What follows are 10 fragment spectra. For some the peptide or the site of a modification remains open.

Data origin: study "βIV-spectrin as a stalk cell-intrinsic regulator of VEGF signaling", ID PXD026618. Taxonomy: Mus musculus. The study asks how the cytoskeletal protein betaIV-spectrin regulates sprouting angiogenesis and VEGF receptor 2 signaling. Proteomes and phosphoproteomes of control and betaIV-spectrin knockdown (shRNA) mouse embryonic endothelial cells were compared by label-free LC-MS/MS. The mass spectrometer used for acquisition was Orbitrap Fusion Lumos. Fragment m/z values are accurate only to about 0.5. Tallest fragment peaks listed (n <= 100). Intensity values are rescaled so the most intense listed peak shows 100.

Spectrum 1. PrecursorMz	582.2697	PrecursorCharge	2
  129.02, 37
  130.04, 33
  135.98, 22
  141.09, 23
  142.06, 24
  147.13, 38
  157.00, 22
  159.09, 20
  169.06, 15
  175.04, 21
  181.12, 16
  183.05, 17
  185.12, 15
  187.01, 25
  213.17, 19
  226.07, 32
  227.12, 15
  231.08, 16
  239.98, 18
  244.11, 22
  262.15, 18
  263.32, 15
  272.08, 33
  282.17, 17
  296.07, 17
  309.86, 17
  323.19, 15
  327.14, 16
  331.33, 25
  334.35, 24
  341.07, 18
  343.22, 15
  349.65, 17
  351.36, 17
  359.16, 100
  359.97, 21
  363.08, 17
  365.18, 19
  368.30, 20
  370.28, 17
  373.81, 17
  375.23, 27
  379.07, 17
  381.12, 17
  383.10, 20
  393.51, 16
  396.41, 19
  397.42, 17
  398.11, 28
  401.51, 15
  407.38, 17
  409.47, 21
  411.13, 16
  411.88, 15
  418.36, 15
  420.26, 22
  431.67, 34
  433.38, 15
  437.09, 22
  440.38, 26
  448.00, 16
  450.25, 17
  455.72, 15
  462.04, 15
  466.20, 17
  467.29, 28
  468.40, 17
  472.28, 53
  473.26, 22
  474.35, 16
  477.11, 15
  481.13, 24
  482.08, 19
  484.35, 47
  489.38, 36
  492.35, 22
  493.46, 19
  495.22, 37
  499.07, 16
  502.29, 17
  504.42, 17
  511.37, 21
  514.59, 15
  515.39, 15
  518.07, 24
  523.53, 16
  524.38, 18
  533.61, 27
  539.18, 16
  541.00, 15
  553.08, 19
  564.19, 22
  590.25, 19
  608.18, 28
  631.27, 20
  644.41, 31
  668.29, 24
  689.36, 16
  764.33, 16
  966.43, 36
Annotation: 147.13 y1 +K, 262.15 y2 +D, 359.16 y3 +P, 472.28 y4 +L, 668.29 y6 +PV, 418.36 y7^2+ +S[+79.9663], 157.00 b2 +VG, 272.08 b3 +D, 966.43 y10-H3PO4, 398.11 b5-H3PO4, 495.22 b6-H3PO4, 129.02 a2 or y1-H2O, 244.11 a3 or y2-H2O, 359.97 y3 M+1, 473.26 y4 M+1
Rank 1: VGDGS[+79.9663]PVLPDK [confident, 99%]
Mass error: -2.0 ppm | From protein: ADP-ribosylation factor-like protein 6-interacting protein 6 (Arl6ip6, Q8BH07) | Observed mass: 1162.525 Da

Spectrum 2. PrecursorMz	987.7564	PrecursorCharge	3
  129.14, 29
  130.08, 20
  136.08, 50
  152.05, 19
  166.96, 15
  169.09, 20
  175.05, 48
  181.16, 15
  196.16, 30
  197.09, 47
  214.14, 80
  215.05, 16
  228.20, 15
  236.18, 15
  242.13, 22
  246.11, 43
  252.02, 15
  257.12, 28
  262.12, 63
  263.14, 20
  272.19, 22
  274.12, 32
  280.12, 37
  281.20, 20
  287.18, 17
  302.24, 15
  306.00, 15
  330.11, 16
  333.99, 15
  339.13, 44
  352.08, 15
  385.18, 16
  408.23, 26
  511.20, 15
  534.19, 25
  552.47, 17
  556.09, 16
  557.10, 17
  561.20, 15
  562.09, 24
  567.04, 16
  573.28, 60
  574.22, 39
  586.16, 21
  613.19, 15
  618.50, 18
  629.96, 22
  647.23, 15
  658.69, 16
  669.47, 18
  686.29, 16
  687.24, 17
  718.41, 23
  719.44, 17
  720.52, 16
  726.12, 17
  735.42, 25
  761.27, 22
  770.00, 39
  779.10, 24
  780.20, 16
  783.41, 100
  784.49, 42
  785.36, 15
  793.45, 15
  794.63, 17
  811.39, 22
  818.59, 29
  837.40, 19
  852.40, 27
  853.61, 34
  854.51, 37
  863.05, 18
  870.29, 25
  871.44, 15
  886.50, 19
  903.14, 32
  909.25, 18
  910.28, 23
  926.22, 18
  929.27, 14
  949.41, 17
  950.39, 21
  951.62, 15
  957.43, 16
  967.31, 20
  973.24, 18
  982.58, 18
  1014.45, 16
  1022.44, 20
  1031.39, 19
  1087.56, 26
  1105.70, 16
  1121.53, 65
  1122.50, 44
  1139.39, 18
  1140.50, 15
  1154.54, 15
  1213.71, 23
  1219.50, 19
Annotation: 175.05 y1 +R, 246.11 y2 +A, 573.28 y5 +PTE, 686.29 y6 +L, 783.41 y7 +P, 950.39 y8 +S[+79.9663], 1122.50 y10 +GD, 1219.50 y11 +P, 242.13 b2 +QI, 339.13 b3 +P, 852.40 y8-H3PO4, 1121.53 y11-H3PO4, 854.51 y16-H3PO4^2+, 408.23 b4-H2O, 957.43 b18-H3PO4^2+, 214.14 a2, 903.14 y16^2+ or y17-H3PO4^2+
Rank 1: QIPSS[+79.9663]PLQQPAS[+79.9663]PNHPGDS[+79.9663]PLPTEAR [leaning, 65%]; or QIPS[+79.9663]SPLQQPAS[+79.9663]PNHPGDS[+79.9663]PLPTEAR [doubtful, 30%]
The peaks do not settle the modification site.
From protein: Supervillin (Svil, Q8K4L3) | Observed mass: 2960.247 Da

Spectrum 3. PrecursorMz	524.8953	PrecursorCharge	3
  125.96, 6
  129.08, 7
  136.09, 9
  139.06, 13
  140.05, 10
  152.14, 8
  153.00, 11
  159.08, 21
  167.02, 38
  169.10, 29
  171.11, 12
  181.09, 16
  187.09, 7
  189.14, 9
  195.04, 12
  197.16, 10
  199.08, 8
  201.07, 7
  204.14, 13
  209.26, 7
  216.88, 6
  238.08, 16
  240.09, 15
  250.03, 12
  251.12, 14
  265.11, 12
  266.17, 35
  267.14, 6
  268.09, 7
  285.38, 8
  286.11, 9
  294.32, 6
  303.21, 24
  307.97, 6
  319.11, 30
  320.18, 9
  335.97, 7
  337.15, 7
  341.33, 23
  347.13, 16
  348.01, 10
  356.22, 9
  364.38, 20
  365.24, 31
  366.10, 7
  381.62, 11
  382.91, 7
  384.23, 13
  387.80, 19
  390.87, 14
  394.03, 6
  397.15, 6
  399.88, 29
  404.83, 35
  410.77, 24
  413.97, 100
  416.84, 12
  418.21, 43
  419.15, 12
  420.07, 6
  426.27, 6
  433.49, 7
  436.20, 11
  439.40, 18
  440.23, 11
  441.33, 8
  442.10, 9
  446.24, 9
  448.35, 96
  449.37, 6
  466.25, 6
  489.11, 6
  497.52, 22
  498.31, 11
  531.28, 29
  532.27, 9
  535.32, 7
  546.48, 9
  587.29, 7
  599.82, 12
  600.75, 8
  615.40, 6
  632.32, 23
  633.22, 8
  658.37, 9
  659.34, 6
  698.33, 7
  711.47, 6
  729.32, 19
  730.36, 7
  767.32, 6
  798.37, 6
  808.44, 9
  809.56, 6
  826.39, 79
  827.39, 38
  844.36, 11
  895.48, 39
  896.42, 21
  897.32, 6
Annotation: 303.21 y2 +RK, 418.21 y3 +D, 531.28 y4 +L, 266.17 y4^2+, 632.32 y5 +T, 729.32 y6 +P, 365.24 y6^2+, 129.08 y1-H2O, 798.37 y7-H3PO4, 399.88 y7-H3PO4^2+, 895.48 y8-H3PO4, 199.08 b2-H2O, 286.11 b3-H3PO4 or y2-NH3, 448.35 y8-H3PO4^2+ or y7^2+, 419.15 y3 M+1, 532.27 y4 M+1, 633.22 y5 M+1, 730.36 y6 M+1
Rank 1: ESS[+79.9663]PVPS[+79.9663]PTLDRK [fairly confident, 85%]; or ES[+79.9663]SPVPS[+79.9663]PTLDRK [doubtful, 15%]
The peaks do not settle the modification site.
Mass error: +0.4 ppm | From protein: Spectrin beta chain, non-erythrocytic 1 (Sptbn1, Q62261) | Observed mass: 1571.664 Da

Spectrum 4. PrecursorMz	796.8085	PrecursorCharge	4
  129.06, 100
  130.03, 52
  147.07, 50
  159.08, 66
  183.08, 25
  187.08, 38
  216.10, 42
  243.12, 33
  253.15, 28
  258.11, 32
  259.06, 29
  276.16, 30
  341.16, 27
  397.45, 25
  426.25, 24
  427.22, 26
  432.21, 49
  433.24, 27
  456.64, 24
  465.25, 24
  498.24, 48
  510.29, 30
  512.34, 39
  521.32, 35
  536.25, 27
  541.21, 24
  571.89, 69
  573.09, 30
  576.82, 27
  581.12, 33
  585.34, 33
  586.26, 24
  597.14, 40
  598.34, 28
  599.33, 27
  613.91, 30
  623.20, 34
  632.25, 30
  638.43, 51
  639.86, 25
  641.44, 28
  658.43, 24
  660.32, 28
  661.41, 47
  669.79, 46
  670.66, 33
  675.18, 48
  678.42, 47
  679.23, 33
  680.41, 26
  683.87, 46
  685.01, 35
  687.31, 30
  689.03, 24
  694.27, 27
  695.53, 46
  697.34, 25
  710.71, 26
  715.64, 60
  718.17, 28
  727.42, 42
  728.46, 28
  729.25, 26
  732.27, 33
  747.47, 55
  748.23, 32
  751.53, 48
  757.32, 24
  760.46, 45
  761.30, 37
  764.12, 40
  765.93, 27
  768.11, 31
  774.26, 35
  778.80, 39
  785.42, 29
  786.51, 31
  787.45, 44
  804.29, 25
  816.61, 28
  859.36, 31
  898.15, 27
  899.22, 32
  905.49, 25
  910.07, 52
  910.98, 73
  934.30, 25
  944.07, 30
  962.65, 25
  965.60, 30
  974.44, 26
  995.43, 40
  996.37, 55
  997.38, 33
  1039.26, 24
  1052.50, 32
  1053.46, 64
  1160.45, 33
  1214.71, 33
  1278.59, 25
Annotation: none
Rank 1: no reliable match
Observed mass: 3183.205 Da

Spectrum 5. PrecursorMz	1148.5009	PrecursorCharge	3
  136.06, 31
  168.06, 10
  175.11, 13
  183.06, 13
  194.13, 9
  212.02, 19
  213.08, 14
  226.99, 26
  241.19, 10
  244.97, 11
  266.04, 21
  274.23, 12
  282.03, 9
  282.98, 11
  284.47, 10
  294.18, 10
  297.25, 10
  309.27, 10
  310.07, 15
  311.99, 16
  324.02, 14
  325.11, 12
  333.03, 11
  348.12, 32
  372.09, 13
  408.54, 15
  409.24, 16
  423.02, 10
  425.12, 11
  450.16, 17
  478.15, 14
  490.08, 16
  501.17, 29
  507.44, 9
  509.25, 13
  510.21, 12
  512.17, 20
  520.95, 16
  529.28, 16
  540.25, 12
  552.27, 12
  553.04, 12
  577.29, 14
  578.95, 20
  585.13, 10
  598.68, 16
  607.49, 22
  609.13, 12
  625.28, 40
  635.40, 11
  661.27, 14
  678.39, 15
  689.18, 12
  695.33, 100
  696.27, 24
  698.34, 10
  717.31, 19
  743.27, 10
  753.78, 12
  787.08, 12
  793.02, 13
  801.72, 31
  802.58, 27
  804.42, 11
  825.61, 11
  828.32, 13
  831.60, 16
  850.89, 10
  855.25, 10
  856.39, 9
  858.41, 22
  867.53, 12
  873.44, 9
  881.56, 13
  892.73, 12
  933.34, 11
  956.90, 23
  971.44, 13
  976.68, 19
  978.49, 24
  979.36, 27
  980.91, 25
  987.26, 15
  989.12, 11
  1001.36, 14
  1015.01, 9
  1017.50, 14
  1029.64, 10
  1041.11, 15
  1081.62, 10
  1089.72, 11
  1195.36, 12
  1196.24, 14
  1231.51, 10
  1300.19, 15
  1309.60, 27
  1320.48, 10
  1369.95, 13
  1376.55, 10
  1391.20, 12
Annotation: none
Rank 1: unassigned
Observed mass: 3442.481 Da

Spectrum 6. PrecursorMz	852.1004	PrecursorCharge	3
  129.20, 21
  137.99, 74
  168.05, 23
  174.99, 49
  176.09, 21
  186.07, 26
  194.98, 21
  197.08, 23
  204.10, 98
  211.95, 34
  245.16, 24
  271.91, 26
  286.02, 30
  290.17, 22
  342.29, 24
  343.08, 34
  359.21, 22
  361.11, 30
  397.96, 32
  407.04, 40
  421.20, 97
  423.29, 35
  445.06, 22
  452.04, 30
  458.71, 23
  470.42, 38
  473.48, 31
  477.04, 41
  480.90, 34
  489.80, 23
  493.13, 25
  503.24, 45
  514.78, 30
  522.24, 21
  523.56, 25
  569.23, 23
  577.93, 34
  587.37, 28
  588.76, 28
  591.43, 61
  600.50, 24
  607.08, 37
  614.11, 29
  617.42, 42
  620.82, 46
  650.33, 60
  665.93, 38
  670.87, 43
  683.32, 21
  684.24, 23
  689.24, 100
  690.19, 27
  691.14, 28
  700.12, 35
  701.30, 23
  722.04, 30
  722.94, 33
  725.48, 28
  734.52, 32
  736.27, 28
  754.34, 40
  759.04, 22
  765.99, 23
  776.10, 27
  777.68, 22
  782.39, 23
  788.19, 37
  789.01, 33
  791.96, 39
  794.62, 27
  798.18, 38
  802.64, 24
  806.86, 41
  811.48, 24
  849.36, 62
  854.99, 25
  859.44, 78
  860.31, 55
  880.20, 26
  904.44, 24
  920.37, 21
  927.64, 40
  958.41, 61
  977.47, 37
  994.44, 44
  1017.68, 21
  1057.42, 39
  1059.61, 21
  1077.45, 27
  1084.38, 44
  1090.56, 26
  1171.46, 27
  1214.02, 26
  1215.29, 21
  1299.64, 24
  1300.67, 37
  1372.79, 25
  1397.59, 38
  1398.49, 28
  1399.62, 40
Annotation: 174.99 y1 +R, 290.17 y2 +D, 503.24 y5 +GVG, 689.24 y7 +GE, 788.19 y8 +V, 859.44 y9 +A, 958.41 y10 +V, 1057.42 y11 +V, 736.27 y16^2+, 421.20 b4, 617.42 b6 +PV, 670.87 b13^2+, 1397.59 b14 +G, 1299.64 b14-H3PO4, 650.33 b14-H3PO4^2+, 798.18 b7 or b16^2+, 1171.46 b12-H3PO4 or y25-H3PO4^2+, 690.19 y7 M+1, 860.31 y9 M+1, 1398.49 b14 M+1
Rank 1: LPPLPVT[+79.9663]PGMEGAGVVVAVGEGVGDR at M+1 [confident, 99%]
From protein: Synaptic vesicle membrane protein VAT-1 homolog (Vat1, Q62465) | Observed mass: 2553.279 Da (M+1 peak)

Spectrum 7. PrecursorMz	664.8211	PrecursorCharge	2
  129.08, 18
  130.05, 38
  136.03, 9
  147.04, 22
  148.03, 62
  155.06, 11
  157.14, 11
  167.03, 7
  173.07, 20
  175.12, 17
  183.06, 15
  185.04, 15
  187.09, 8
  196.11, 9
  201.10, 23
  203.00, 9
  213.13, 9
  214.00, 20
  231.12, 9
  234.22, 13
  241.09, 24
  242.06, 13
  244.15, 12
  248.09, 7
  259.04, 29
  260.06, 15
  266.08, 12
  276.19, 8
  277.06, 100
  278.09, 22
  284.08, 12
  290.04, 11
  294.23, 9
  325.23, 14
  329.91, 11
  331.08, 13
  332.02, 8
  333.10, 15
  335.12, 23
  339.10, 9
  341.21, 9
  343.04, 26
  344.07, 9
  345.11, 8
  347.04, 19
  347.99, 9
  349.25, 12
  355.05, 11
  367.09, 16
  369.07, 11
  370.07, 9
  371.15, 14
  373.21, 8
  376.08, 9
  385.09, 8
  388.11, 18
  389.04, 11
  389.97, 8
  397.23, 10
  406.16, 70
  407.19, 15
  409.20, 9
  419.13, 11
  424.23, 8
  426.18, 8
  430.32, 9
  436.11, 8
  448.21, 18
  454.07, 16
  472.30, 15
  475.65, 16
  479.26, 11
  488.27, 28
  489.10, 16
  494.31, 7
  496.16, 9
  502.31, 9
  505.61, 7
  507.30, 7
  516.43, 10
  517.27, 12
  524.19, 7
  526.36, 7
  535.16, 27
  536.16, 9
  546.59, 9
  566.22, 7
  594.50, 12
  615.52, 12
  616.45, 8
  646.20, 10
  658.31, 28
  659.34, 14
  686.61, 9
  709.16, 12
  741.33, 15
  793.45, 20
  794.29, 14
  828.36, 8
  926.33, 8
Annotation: 147.04 y1 +K, 234.22 y2 +S, 335.12 y3 +T, 448.21 y4 +L, 658.31 y6 +PL, 926.33 y8 +ST[+79.9663], 201.10 b2 +EA, 129.08 y1-H2O, 130.05 y1-NH3, 741.33 y7-H3PO4, 828.36 y8-H3PO4, 183.06 b2-H2O, 284.08 b3-H2O, 385.09 b4-H2O, 173.07 a2, 659.34 y6 M+1
Rank 1: EATTST[+79.9663]PLLTSK [fairly confident, 90%]; or EATTS[+79.9663]TPLLTSK [doubtful, 5%]
The peaks do not settle the modification site.
Mass error: +0.3 ppm | From protein: Nuclear valosin-containing protein-like (Nvl, Q9DBY8) | Observed mass: 1327.628 Da

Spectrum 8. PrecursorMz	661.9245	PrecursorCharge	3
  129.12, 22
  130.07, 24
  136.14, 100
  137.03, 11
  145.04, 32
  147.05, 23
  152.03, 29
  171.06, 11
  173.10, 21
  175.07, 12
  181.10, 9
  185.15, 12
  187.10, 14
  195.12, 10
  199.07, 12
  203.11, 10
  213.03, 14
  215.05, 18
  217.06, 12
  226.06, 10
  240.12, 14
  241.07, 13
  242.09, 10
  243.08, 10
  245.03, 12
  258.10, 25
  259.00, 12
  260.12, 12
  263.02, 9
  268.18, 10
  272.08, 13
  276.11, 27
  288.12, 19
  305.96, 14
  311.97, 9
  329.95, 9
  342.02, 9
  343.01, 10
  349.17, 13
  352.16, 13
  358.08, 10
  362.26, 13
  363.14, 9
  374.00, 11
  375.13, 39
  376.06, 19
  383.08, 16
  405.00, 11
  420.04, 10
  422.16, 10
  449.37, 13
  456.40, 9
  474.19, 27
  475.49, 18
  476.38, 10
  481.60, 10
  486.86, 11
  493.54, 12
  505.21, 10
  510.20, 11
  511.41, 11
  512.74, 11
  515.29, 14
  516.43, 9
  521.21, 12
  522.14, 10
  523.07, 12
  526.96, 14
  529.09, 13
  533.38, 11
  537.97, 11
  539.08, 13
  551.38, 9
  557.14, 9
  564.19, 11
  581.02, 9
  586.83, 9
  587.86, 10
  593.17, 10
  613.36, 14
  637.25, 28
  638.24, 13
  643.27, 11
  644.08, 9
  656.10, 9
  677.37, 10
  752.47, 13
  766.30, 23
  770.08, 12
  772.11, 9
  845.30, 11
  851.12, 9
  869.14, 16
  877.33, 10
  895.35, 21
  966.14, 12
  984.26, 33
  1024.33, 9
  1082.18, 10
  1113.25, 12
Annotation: 147.05 y1 +K, 276.11 y2 +E, 375.13 y3 +V, 474.19 y4 +V, 637.25 y5 +Y, 766.30 y6 +E, 895.35 y7 +E, 1024.33 y8 +E, 512.74 y8^2+, 173.10 b2 +TA, 288.12 b3 +D, 258.10 y2-H2O, 358.08 y3-NH3, 877.33 y7-H2O, 145.04 a2, 136.14 imm Y, 638.24 y5 M+1
Rank 1: TADS[+79.9663]SSSEDEEEYVVEK [doubtful, 25%]; or TADSS[+79.9663]SSEDEEEYVVEK [doubtful, 25%]; or TADSSS[+79.9663]SEDEEEYVVEK [doubtful, 25%]; or TADSSSS[+79.9663]EDEEEYVVEK [doubtful, 20%]
The peaks do not settle the modification site.
From protein: Chromobox protein homolog 5 (Cbx5, Q61686) | Observed mass: 1982.752 Da

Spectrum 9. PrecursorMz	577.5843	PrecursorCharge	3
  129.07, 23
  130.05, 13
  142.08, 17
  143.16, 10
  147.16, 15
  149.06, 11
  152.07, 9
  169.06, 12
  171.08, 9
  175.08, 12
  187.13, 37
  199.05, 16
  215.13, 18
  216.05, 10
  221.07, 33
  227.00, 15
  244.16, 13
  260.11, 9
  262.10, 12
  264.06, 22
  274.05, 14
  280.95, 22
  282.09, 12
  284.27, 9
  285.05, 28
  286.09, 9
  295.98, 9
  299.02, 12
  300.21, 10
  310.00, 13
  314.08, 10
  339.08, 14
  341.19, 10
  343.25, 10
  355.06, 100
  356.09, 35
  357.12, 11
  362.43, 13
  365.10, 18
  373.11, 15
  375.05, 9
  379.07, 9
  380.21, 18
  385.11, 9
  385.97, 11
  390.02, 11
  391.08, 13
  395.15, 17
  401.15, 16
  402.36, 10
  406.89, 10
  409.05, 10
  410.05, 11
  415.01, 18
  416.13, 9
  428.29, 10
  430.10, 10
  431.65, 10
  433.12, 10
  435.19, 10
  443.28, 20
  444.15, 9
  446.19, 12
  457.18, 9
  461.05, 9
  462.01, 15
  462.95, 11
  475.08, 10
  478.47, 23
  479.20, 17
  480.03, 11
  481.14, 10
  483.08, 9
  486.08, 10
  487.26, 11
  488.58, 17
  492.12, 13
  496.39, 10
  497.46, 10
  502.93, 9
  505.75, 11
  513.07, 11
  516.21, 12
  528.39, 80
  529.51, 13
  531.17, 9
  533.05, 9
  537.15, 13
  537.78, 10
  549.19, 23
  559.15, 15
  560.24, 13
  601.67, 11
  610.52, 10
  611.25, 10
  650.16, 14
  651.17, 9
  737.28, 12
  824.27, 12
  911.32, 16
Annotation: 147.16 y1 +K, 262.10 y2 +D, 391.08 y3 +E, 492.12 y4 +T, 549.19 y5 +G, 650.16 y6 +T, 737.28 y7 +S, 824.27 y8 +S, 911.32 y9 +S, 215.13 b2 +LT, 187.13 a2
Rank 1: LTPTT[+79.9663]PESSSTGTEDK [leaning, 75%]; or LTPT[+79.9663]TPESSSTGTEDK [doubtful, 15%]; or LT[+79.9663]PTTPESSSTGTEDK [doubtful, 5%]
The peaks do not settle the modification site.
From protein: Sequestosome-1 (Sqstm1, Q64337) | Observed mass: 1729.731 Da

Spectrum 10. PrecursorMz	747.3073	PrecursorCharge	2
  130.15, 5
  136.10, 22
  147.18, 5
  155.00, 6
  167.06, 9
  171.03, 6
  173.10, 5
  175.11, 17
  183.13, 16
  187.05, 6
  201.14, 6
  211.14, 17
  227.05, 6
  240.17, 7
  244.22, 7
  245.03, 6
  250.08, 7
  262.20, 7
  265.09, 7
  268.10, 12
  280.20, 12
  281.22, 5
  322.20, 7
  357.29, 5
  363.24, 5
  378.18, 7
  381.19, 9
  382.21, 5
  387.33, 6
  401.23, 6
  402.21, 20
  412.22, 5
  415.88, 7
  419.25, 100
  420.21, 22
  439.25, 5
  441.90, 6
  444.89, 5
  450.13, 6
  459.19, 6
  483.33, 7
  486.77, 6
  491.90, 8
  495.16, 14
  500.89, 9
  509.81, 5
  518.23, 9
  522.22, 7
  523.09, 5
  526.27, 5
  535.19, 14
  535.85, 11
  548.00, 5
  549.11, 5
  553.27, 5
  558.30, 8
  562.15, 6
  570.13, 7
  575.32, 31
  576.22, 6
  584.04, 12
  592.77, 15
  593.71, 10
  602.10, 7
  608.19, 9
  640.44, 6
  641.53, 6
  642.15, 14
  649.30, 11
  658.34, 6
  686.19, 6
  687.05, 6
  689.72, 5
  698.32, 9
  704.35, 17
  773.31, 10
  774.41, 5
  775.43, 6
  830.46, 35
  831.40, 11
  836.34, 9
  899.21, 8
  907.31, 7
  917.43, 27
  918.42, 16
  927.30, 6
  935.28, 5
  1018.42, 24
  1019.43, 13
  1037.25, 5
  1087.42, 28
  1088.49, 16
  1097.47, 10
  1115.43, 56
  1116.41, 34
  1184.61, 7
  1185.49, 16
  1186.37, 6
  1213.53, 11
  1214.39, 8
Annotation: 175.11 y1 +R, 322.20 y2 +F, 419.25 y3 +P, 518.23 y4 +V, 575.32 y5 +G, 704.35 y6 +E, 211.14 b2 +LP, 378.18 b3 +S[+79.9663], 401.23 y3-H2O, 402.21 y3-NH3, 558.30 y5-NH3, 773.31 y7-H3PO4, 830.46 y8-H3PO4, 917.43 y9-H3PO4, 459.19 y9-H3PO4^2+, 1018.42 y10-H3PO4, 1185.49 y11-H3PO4, 280.20 b3-H3PO4, 381.19 b4-H3PO4, 183.13 a2, 642.15 y11^2+ or y12-H3PO4^2+, 698.32 p-H3PO4^2+, 420.21 y3 M+1, 576.22 y5 M+1, 774.41 y7-H3PO4 M+1, 831.40 y8-H3PO4 M+1, 918.42 y9-H3PO4 M+1, 1019.43 y10-H3PO4 M+1, 1186.37 y11-H3PO4 M+1
Rank 1: LPS[+79.9663]TSGS[+79.9663]EGVPFR [leaning, 75%]; or LPS[+79.9663]TS[+79.9663]GSEGVPFR [doubtful, 20%]
The peaks do not settle the modification site.
From protein: Ephrin type-A receptor 2 (Epha2, Q03145) | Observed mass: 1492.600 Da